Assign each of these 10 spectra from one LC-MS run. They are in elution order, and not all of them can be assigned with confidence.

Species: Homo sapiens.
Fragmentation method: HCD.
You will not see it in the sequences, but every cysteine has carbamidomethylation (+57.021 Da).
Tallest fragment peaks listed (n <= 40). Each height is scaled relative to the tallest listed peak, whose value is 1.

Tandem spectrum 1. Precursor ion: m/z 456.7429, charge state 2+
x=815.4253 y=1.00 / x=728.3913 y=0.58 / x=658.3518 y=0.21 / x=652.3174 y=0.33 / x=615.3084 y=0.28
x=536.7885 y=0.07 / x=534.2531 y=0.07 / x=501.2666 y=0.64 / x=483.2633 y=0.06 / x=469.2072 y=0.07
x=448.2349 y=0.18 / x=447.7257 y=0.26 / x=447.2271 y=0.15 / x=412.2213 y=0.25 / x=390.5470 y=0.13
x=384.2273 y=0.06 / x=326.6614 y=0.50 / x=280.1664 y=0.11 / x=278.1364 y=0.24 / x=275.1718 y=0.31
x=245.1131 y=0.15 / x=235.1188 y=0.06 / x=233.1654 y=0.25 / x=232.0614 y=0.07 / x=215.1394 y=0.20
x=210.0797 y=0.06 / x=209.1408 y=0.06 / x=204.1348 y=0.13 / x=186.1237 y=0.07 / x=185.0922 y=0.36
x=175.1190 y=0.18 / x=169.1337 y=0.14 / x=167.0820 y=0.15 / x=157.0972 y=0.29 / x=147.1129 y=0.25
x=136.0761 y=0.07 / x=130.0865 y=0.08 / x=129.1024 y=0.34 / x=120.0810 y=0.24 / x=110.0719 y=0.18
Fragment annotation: 129.10 [y1-H2O+], 130.09 [y1-NH3+], 147.11 [y1+], 157.10 [a2+], 167.08 [b2-H2O+], 185.09 [b2+], 186.12 [y2-H2O+], 204.13 [y2+], 275.17 [y3+], 280.17 [b3-H2O+], 384.23 [a4+], 412.22 [b4+], 448.23 [parent-NH3++], 501.27 [y5+], 615.31 [y6+], 728.39 [y7+], 815.43 [y8+]
Top candidate: PSLNPEAGK
Probability: 0.99
Alternatives: -
Monoisotopic mass: 911.4712 Da | Explained intensity: 57% | Bonds covered: 7 of 8 | Source protein: Vasculin-like protein 1 (GPBP1L1, Q9HC44)

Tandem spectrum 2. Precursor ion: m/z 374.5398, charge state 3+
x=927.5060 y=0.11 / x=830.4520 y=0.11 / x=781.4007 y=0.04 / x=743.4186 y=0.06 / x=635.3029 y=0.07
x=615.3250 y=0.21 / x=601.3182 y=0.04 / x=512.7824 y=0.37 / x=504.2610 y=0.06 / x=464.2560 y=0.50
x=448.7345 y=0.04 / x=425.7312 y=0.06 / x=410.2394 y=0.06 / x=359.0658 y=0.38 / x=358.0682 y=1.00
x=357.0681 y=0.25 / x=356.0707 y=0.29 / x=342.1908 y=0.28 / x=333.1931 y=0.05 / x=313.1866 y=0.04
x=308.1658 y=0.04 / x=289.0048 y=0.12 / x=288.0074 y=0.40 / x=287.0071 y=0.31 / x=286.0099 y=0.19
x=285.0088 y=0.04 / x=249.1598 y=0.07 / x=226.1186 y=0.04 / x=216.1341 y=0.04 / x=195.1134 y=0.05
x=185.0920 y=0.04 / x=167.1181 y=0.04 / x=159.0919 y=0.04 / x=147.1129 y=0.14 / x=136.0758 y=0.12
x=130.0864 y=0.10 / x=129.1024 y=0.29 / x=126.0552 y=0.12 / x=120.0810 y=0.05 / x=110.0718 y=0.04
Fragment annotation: 129.10 [y1-H2O+], 130.09 [y1-NH3+], 147.11 [y1+], 159.09 [imm(W)], 167.12 [a2+], 195.11 [b2+], 308.17 [y5++], 313.19 [internal-PSK], 333.19 [y2+], 342.19 [y9+++], 410.24 [internal-PPSK], 464.26 [y8++], 512.78 [y9++], 615.33 [y5+], 743.42 [y6+], 830.45 [y7+], 927.51 [y8+]
Top candidate: PPPSKPNAWK
Probability: 0.90
Alternatives: -
Monoisotopic mass: 1120.6029 Da | Explained intensity: 39% | Bonds covered: 7 of 9 | Source protein: Vasculin-like protein 1 (GPBP1L1, Q9HC44)

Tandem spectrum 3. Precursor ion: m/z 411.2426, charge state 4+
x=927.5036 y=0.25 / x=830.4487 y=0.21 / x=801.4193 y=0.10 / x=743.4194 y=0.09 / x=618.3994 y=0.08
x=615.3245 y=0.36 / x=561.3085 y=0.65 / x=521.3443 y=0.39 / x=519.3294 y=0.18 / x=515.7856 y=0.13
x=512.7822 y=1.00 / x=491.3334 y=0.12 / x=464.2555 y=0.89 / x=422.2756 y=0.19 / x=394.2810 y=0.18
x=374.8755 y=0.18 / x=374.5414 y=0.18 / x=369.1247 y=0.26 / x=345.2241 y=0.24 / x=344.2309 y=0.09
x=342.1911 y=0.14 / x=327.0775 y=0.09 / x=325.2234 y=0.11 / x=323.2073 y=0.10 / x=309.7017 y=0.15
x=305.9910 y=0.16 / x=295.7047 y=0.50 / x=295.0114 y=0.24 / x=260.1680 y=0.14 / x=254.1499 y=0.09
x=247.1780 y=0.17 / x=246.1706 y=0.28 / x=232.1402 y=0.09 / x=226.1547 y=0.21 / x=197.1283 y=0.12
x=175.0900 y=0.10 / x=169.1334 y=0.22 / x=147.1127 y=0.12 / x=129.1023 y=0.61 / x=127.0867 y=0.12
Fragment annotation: 129.10 [y1-H2O+], 147.11 [y1+], 169.13 [a2+], 197.13 [b2+], 226.15 [internal-PK], 309.70 [b6++], 323.21 [internal-PKP], 325.22 [b3+], 342.19 [y9+++], 374.54 [y10+++], 374.88 [y10+++ iso1], 394.28 [a4+], 422.28 [b4+], 464.26 [y8++], 512.78 [y9++], 519.33 [internal-PKPVP], 521.34 [b5+], 561.31 [y10++], 615.32 [y5+], 618.40 [b6+], 743.42 [y6+], 830.45 [y7+], 927.50 [y8+]
Top candidate: VPKPVPPPSKPNAWK
Probability: 0.99
Alternatives: -
Monoisotopic mass: 1640.9402 Da | Explained intensity: 69% | Bonds covered: 10 of 14 | Source protein: Vasculin-like protein 1 (GPBP1L1, Q9HC44)

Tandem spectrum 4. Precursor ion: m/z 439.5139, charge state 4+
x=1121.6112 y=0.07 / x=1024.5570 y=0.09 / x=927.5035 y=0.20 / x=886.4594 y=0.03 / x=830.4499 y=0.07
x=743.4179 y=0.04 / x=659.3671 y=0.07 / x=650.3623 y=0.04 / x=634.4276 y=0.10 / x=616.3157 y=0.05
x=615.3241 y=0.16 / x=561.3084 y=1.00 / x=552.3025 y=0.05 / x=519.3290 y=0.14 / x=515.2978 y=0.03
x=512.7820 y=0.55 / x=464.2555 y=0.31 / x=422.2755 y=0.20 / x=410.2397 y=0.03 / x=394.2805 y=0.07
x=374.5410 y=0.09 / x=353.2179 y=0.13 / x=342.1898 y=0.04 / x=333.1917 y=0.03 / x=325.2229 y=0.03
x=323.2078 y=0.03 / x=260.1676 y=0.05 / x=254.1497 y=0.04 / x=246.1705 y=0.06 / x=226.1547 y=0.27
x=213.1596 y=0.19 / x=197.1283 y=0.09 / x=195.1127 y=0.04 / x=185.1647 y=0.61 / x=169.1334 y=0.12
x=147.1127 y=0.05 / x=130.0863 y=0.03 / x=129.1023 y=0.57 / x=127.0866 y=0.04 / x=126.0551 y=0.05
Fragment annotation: 129.10 [y1-H2O+], 130.09 [y1-NH3+], 147.11 [y1+], 169.13 [internal-VP-CO], 185.16 [a2+], 195.11 [internal-PP], 197.13 [internal-VP], 213.16 [b2+], 226.15 [internal-PK], 323.21 [internal-PKP], 325.22 [internal-VPK], 333.19 [y2+], 342.19 [y9+++], 374.54 [y10+++], 410.24 [internal-PPSK], 422.28 [internal-VPKP], 464.26 [y8++], 512.78 [y9++], 519.33 [internal-PKPVP], 552.30 [y10-H2O++], 561.31 [y10++], 615.32 [y5+], 634.43 [b6+], 650.36 [y12-H2O++], 659.37 [y12++], 743.42 [y6+], 830.45 [y7+], 927.50 [y8+], 1024.56 [y9+], 1121.61 [y10+]
Top candidate: LVPKPVPPPSKPNAWK
Probability: 0.99
Alternatives: -
Monoisotopic mass: 1754.0243 Da | Explained intensity: 91% | Bonds covered: 10 of 15 | Source protein: Vasculin-like protein 1 (GPBP1L1, Q9HC44)

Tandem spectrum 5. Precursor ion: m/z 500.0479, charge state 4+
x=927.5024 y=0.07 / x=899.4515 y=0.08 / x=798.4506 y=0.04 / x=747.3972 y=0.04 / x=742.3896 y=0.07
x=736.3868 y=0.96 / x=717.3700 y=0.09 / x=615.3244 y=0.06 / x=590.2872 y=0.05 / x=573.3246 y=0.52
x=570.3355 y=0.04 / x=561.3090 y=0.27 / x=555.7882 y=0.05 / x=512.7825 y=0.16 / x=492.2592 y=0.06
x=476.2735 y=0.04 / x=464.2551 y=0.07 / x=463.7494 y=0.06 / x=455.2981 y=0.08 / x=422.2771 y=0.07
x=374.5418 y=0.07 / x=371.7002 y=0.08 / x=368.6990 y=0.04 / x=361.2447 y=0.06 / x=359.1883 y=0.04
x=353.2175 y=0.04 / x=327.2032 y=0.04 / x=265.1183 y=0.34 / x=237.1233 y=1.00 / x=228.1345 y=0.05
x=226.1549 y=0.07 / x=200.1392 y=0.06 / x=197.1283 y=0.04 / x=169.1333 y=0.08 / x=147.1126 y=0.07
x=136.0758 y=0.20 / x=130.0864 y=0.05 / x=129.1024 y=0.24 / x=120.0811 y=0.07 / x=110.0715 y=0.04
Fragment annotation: 129.10 [y1-H2O+], 130.09 [y1-NH3+], 147.11 [y1+], 374.54 [y10+++], 455.30 [b4+], 464.26 [y8++], 512.78 [y9++], 561.31 [y10++], 615.32 [y5+], 927.50 [y8+]
Top candidate: KNLVPKPVPPPSKPNAWK
Probability: 0.90
Alternatives: -
Monoisotopic mass: 1996.1622 Da | Explained intensity: 21% | Bonds covered: 6 of 17 | Source protein: Vasculin-like protein 1 (GPBP1L1, Q9HC44)

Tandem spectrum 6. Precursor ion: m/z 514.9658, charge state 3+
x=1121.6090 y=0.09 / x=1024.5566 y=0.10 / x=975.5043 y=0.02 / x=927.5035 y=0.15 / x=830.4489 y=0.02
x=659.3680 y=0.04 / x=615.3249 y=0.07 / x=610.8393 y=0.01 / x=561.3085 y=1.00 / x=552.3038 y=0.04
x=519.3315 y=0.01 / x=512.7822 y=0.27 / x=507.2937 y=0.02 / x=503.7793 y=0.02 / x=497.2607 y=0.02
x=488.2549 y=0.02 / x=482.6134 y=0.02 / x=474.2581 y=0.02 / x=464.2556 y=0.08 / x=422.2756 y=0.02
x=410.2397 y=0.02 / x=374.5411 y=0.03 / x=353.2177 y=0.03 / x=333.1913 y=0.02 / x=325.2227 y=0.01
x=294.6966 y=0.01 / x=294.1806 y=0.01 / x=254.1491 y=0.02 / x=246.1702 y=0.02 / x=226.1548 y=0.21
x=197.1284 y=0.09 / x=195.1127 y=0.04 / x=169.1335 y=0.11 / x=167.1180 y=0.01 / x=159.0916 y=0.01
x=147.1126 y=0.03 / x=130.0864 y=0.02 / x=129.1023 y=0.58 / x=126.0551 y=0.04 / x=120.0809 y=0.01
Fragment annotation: 129.10 [y1-H2O+], 130.09 [y1-NH3+], 147.11 [y1+], 159.09 [imm(W)], 167.12 [internal-PP-CO], 169.13 [internal-PV-CO], 195.11 [internal-PP], 197.13 [internal-PV], 226.15 [b2+], 294.18 [internal-PVP], 325.22 [internal-KPV], 333.19 [y2+], 410.24 [internal-PPSK], 422.28 [b4+], 464.26 [y8++], 482.61 [y13+++], 503.78 [y9-H2O++], 507.29 [internal-PPPSK], 512.78 [y9++], 519.33 [b5+], 552.30 [y10-H2O++], 561.31 [y10++], 610.84 [y11++], 615.32 [y5+], 659.37 [y12++], 830.45 [y7+], 927.50 [y8+], 1024.56 [y9+], 1121.61 [y10+]
Top candidate: PKPVPPPSKPNAWK
Probability: 0.99
Alternatives: -
Monoisotopic mass: 1541.8718 Da | Explained intensity: 93% | Bonds covered: 10 of 13 | Source protein: Vasculin-like protein 1 (GPBP1L1, Q9HC44)

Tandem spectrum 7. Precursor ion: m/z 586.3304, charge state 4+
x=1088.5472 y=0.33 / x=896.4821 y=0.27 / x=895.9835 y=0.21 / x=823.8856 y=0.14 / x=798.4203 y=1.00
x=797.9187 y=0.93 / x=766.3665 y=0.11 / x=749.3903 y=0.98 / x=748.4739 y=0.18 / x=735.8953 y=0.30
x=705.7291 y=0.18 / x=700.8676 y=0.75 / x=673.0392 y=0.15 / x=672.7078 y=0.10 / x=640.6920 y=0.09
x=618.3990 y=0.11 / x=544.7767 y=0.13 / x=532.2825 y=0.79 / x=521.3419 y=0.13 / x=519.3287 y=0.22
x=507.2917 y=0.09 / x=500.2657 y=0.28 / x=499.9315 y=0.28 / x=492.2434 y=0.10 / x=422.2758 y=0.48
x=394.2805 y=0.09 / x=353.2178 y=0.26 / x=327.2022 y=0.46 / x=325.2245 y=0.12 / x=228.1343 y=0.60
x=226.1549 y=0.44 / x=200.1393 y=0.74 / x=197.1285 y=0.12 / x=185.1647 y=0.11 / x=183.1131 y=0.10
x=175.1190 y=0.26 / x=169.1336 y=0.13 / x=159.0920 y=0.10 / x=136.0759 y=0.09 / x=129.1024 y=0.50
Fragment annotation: 159.09 [imm(W)], 169.13 [internal-VP-CO], 197.13 [internal-VP], 200.14 [a2+], 228.13 [b2+], 325.22 [internal-VPK], 327.20 [b3+], 499.93 [y13+++], 500.27 [internal-WKAN], 532.28 [y14+++], 544.78 [y9++], 672.71 [y18+++], 673.04 [y18+++ iso1], 700.87 [y12++], 705.73 [y19+++], 748.47 [b7+], 749.39 [y13++], 797.92 [y14++], 798.42 [y14++ iso1], 895.98 [y16++], 896.48 [y16++ iso1], 1088.55 [y9+]
Top candidate: NLVPKPVPPPSKPN[Deamidated]AWKANRM
Probability: 0.50
Alternatives: NLVPKPVPPPSKPNAWKAN[Deamidated]RM (0.35)
The peaks do not settle the modification site.
Source protein: Vasculin-like protein 1 (GPBP1L1, Q9HC44)

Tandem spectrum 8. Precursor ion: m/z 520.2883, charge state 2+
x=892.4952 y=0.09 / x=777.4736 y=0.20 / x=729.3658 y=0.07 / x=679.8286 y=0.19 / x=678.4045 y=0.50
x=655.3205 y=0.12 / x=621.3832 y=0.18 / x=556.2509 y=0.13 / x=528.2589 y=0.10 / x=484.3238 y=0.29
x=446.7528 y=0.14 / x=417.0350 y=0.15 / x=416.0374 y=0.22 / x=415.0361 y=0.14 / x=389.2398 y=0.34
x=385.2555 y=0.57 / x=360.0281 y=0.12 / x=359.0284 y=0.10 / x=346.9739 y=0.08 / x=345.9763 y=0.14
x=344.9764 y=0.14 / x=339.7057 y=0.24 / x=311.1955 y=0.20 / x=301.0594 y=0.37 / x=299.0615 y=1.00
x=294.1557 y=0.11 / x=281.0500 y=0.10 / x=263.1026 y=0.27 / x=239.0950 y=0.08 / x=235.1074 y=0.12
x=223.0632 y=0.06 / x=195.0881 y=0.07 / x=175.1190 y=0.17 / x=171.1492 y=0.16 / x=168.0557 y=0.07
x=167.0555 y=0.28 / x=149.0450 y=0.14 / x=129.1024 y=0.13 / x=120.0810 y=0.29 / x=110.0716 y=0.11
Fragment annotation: 110.07 [imm(H)], 120.08 [imm(F)], 175.12 [y1+], 195.09 [internal-GH], 235.11 [a2+], 263.10 [b2+], 294.16 [internal-VGH], 311.20 [y5++], 339.71 [y6++], 385.26 [y3+], 389.24 [y7++], 446.75 [y8++], 484.32 [y4+], 528.26 [a5+], 556.25 [b5+], 621.38 [y5+], 655.32 [b6+], 678.40 [y6+], 777.47 [y7+], 892.50 [y8+]
Top candidate: FDVGHVPIR
Probability: 0.99
Alternatives: -
Monoisotopic mass: 1038.5611 Da | Explained intensity: 53% | Bonds covered: 7 of 8 | Source protein: Methionine aminopeptidase 2 (METAP2, P50579)

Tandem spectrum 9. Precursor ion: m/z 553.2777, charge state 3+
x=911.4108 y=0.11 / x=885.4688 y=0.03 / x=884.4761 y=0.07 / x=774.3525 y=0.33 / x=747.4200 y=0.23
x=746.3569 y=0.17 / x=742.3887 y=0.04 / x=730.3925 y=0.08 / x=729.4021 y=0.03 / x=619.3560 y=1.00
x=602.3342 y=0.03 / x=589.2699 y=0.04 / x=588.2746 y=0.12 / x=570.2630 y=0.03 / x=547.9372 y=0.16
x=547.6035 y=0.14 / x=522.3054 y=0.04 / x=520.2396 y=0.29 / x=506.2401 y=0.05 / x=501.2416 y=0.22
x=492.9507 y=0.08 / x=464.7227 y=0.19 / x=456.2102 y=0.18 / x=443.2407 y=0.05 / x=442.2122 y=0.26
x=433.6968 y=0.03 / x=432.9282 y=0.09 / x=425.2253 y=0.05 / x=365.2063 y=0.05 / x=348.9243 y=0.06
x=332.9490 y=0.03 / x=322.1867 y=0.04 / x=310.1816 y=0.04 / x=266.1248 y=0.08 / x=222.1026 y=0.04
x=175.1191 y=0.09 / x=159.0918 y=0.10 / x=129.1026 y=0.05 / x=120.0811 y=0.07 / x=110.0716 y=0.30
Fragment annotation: 110.07 [imm(H)], 120.08 [imm(F)], 159.09 [imm(W)], 175.12 [y1+], 266.12 [internal-HQ], 310.18 [y5++], 322.19 [y2+], 365.21 [y6-H2O++], 456.21 [b8++], 501.24 [b5+], 520.24 [b9++], 522.31 [y4+], 547.60 [parent-NH3+++], 547.94 [parent-NH3+++ iso1], 570.26 [b6-H2O+], 588.27 [b6+], 602.33 [y5-NH3+], 619.36 [y5+], 729.40 [y6-H2O+], 730.39 [y6-NH3+], 746.36 [a7+], 747.42 [y6+], 774.35 [b7+], 884.48 [y7+], 911.41 [b8+]
Top candidate: RTAGDSWHQPSLFR
Probability: 0.99
Alternatives: -
Monoisotopic mass: 1656.8121 Da | Explained intensity: 79% | Bonds covered: 8 of 13 | Source protein: Vasculin-like protein 1 (GPBP1L1, Q9HC44)

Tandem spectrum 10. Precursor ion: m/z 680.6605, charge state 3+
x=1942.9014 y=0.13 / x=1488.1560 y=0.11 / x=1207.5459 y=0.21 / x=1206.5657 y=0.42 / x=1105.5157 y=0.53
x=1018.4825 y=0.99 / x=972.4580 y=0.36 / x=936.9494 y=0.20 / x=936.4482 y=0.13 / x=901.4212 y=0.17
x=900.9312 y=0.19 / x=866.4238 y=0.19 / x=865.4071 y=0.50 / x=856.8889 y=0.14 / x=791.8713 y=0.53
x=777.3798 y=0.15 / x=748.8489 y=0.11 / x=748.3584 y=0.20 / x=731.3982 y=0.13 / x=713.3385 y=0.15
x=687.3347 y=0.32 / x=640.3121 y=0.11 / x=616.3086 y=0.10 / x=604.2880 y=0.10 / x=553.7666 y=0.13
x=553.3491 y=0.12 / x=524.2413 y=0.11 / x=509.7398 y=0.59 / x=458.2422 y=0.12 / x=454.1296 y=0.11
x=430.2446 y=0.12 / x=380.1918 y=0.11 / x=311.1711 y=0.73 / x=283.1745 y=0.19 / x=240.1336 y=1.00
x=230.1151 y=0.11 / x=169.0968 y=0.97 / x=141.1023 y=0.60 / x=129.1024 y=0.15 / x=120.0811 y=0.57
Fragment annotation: 120.08 [imm(F)], 129.10 [y1-H2O+], 141.10 [a2+], 169.10 [b2+], 230.12 [internal-SAA], 240.13 [b3+], 283.17 [a4+], 311.17 [b4+], 430.24 [a5+], 458.24 [b5+], 509.74 [y10++], 616.31 [b7+], 640.31 [y6+], 687.33 [b8+], 748.36 [y15++], 777.38 [y7+], 791.87 [y16++], 856.89 [y17-NH3++], 865.41 [y17++], 900.93 [y18++], 936.45 [y19++], 936.95 [y19++ iso1], 1018.48 [y10+], 1105.52 [y11+], 1206.57 [y12+], 1942.90 [y20+]
Top candidate: PAAAFSAAFTSPGSHHANGNK
Probability: 0.99
Alternatives: -
Monoisotopic mass: 2038.9609 Da | Explained intensity: 82% | Bonds covered: 13 of 20 | Source protein: Vasculin-like protein 1 (GPBP1L1, Q9HC44)